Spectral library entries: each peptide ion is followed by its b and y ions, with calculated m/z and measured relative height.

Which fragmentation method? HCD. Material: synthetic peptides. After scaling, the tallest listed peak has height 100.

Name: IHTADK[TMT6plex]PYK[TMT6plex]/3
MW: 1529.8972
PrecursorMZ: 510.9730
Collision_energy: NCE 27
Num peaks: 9
251.150 39 b_2
352.198 6 b_3
376.276 4 y_1
448.264 20 b_6++
497.328 13 y_4++
554.842 7 y_5++
590.361 18 y_6++
636.392 16 y_3
640.884 100 y_7++

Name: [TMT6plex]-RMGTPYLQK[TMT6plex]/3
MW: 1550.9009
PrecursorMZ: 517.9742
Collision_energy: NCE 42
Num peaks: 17
193.639 11 b_1++
287.670 4 b_3++
338.194 6 b_4++
376.276 100 y_1
386.271 9 b_1
386.720 13 b_5++
468.252 15 b_6++
504.334 73 y_2
518.305 44 y_7++
524.794 5 b_7++
574.333 3 b_3
617.418 41 y_3
675.381 9 b_4
772.434 4 b_5
780.482 10 y_4
877.534 7 y_5
935.497 7 b_6

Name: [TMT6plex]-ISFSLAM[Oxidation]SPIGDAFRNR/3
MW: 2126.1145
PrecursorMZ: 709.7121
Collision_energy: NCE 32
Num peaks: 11
175.119 11 y_1
332.188 100 y_5++
343.254 17 b_1
430.286 6 b_2
523.281 22 y_9++
566.797 11 y_10++
663.369 6 y_5
664.387 17 b_4
777.471 17 b_5
848.508 17 b_6
892.941 11 y_16++

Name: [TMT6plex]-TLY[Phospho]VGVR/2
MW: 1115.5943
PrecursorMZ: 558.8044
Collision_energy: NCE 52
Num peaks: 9
175.119 100 y_1
274.187 15 y_2
331.218 74 b_1
430.277 8 y_4
444.302 64 b_2
673.307 2 y_5
687.332 18 b_3
786.400 3 b_4
843.422 2 b_5

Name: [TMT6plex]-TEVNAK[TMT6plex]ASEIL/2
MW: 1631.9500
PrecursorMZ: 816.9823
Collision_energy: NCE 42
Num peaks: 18
132.102 2 y_1
331.218 36 b_1
460.260 100 b_2
461.261 10 y_4
551.337 41 b_6++
559.329 41 b_3
586.856 24 b_7++
587.356 10 y_9++
630.372 30 b_8++
673.372 56 b_4
694.893 58 b_9++
744.409 37 b_5
751.435 5 b_10++
889.556 10 y_6
960.593 8 y_7
1074.636 9 y_8
1173.704 5 y_9
1302.747 3 y_10

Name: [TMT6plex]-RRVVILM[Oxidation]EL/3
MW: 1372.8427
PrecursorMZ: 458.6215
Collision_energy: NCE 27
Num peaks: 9
132.102 28 y_1
261.145 3 y_2
271.690 1 b_2++
370.758 2 b_4++
408.180 2 y_3
427.300 10 b_5++
483.842 45 b_6++
557.360 76 b_7++
621.881 100 b_8++

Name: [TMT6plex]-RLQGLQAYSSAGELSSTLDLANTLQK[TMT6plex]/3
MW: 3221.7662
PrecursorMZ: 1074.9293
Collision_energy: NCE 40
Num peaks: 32
376.276 90 y_1
386.271 10 b_1
463.293 27 b_6++
498.811 41 b_7++
504.334 62 y_2
580.343 27 b_8++
617.418 43 y_3
623.859 28 b_9++
627.414 7 b_3
667.375 29 b_10++
684.435 6 b_4
702.893 15 b_11++
718.466 30 y_4
731.404 49 b_12++
795.925 100 b_13++
797.519 9 b_5
832.509 41 y_5
852.468 18 b_14++
895.984 17 b_15++
903.546 39 y_6
925.578 19 b_6
939.500 6 b_16++
996.615 18 b_7
1104.079 22 b_19++
1131.657 41 y_8
1159.678 14 b_8
1244.741 9 y_9
1246.711 8 b_9
1333.743 10 b_10
1461.801 9 b_12
1519.853 7 y_12
1590.844 14 b_13

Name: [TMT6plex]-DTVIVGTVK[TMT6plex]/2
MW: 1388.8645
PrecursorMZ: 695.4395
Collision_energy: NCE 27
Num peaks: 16
345.197 56 b_1
376.276 72 y_1
446.245 37 b_2
475.344 21 y_2
545.313 80 b_3
576.392 19 y_3
633.413 100 y_4
658.397 77 b_4
732.482 66 y_5
757.466 63 b_5
814.487 12 b_6
845.566 36 y_6
915.535 9 b_7
944.634 10 y_7
1014.603 9 b_8
1045.682 15 y_8